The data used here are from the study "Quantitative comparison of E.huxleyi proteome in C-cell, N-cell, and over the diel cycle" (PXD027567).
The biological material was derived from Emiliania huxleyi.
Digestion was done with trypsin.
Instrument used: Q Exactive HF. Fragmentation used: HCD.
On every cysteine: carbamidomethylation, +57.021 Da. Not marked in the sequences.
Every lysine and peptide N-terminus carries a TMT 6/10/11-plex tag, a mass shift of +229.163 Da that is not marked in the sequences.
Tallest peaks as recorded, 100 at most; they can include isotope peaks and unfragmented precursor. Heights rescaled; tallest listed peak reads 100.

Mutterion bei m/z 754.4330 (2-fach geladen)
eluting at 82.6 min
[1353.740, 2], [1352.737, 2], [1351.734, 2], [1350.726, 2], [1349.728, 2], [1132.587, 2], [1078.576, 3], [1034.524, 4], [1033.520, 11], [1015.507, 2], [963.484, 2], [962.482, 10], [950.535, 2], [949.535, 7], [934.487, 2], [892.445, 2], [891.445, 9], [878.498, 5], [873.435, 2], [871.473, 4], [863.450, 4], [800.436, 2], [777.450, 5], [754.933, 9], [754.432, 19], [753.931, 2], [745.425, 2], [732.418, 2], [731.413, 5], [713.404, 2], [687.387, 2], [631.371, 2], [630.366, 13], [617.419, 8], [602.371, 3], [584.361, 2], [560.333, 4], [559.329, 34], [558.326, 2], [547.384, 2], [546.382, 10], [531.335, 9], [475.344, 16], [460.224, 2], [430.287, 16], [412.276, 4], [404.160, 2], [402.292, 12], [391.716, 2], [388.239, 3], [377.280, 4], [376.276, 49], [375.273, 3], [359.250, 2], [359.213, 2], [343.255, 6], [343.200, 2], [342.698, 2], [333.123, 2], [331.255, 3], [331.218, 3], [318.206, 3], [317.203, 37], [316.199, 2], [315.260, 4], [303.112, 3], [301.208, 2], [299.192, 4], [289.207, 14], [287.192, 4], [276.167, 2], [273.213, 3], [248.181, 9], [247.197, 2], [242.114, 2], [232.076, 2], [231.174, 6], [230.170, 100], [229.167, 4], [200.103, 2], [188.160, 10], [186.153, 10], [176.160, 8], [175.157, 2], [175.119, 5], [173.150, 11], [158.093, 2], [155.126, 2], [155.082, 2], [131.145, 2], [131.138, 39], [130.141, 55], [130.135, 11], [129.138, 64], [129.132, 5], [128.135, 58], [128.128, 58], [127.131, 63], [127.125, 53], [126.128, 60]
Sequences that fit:
1) SLEATCAAVK	0.99
PTMs: only the fixed ones
Molecular formula: C59[13C]8H116N14[15N]2O20S
Precursor mass error: +2.2 ppm
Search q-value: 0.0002
Neutral mass: 1506.851 Da
Order taken from the database: none
Fragment annotation: 126.128 tag reporter; 127.125 tag reporter; 127.131 tag reporter; 128.128 tag reporter; 128.135 tag reporter; 129.132 tag reporter; 129.138 tag reporter; 130.135 tag reporter; 130.141 tag reporter; 131.138 tag reporter; 131.145 tag reporter; 230.170 tag ion; 231.174 tag ion iso1; 232.076 int(CA); 289.207 a1; 303.112 int(CAA); 317.203 b1; 318.206 b1 iso1; 333.123 int(ATC); 359.250 y1-NH3; 376.276 y1; 377.280 y1 iso1; 402.292 a2; 404.160 int(ATCA); 412.276 b2-H2O; 430.287 b2; 475.344 y2; 531.335 a3; 546.382 y3; 547.384 y3 iso1; 559.329 b3; 560.333 b3 iso1; 602.371 a4; 617.419 y4; 630.366 b4; 631.371 b4 iso1; 713.404 b5-H2O; 731.413 b5; 732.418 b5 iso1; 745.425 prec-H2O^2+; 754.432 prec^2+; 754.933 prec^2+ iso1; 777.450 y5; 863.450 a6; 873.435 b6-H2O; 878.498 y6; 891.445 b6; 892.445 b6 iso1; 934.487 a7; 949.535 y7; 950.535 y7 iso1; 962.482 b7; 963.484 b7 iso1; 1015.507 b8-H2O; 1033.520 b8; 1034.524 b8 iso1; 1078.576 y8; 1132.587 b9